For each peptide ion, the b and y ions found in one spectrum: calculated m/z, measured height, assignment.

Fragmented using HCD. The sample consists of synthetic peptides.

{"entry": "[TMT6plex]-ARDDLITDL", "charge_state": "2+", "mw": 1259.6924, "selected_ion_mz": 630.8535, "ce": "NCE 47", "masses": [132.1019, 247.1288, 301.2073, 344.1848, 400.7268, 572.3354, 687.3623, 800.4464], "heights": [4, 4, 3, 100, 6, 2, 13, 2], "ann": ["y1", "y2", "b1", "b4²⁺", "b5²⁺", "b3", "b4", "b5"]}

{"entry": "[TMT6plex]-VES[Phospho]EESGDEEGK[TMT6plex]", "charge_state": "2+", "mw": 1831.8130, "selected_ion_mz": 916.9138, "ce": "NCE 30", "masses": [329.2386, 376.2757, 433.2972, 458.2812, 562.3398, 691.3824, 806.4093, 863.4308, 950.4628, 1079.5054, 1142.4452, 1208.5480], "heights": [84, 44, 94, 62, 37, 100, 22, 44, 52, 37, 36, 27], "ann": ["b1", "y1", "y2", "b2", "y3", "y4", "y5", "y6", "y7", "y8", "b8", "y9"]}

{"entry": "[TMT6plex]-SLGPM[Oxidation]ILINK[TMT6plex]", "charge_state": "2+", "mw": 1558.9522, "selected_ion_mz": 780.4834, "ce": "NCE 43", "masses": [317.2022, 376.2757, 430.2863, 487.3078, 490.3187, 584.3605, 603.4027, 716.4868, 731.3959, 829.5709, 844.4800, 957.5640], "heights": [100, 36, 43, 44, 45, 5, 25, 18, 5, 5, 2, 1], "ann": ["b1", "y1", "b2", "b3", "y2", "b4", "y3", "y4", "b5", "y5", "b6", "b7"]}

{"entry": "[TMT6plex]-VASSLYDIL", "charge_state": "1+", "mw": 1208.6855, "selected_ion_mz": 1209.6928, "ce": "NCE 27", "masses": [329.2386, 400.2757, 487.3078, 574.3398, 687.4238, 850.4872, 881.4615, 965.5141, 1078.5981], "heights": [16, 16, 12, 18, 39, 33, 1, 100, 67], "ann": ["b1", "b2", "b3", "b4", "b5", "b6", "y8", "b7", "b8"]}

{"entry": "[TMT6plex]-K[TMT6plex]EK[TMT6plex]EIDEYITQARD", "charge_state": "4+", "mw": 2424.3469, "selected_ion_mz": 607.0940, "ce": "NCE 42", "masses": [134.0448, 290.1459, 294.2177, 358.5811, 358.7390, 361.1830, 401.5952, 439.2899, 477.6323, 489.2416, 520.6464, 537.3679, 575.0009, 587.4281, 590.2892, 601.8892, 646.3781, 658.4313, 703.3734, 715.9448, 780.4660, 861.9977, 866.4366, 995.4792, 1110.5062, 1223.5902], "heights": [3, 3, 8, 4, 11, 11, 26, 8, 100, 17, 47, 2, 15, 4, 60, 13, 2, 4, 27, 41, 25, 7, 12, 16, 5, 3], "ann": ["y1", "y2", "b1²⁺", "b3³⁺", "b2²⁺", "y3", "b4³⁺", "b5³⁺", "b6³⁺", "y4", "b7³⁺", "b3²⁺", "b8³⁺", "b1", "y5", "b4²⁺", "b10³⁺", "b5²⁺", "y6", "b6²⁺", "b7²⁺", "b8²⁺", "y7", "y8", "y9", "y10"]}

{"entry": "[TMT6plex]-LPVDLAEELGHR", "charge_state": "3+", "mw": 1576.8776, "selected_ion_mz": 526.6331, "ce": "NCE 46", "masses": [156.5926, 175.1190, 185.1033, 312.1779, 343.2543, 369.1993, 440.3070, 482.2834, 539.3754, 611.3260, 654.4024, 740.3686, 767.4865, 811.4057, 838.5236, 924.4897], "heights": [2, 29, 2, 2, 87, 20, 6, 20, 13, 15, 100, 14, 9, 11, 3, 1], "ann": ["y2²⁺", "y1", "y3²⁺", "y2", "b1", "y3", "b2", "y4", "b3", "y5", "b4", "y6", "b5", "y7", "b6", "y8"]}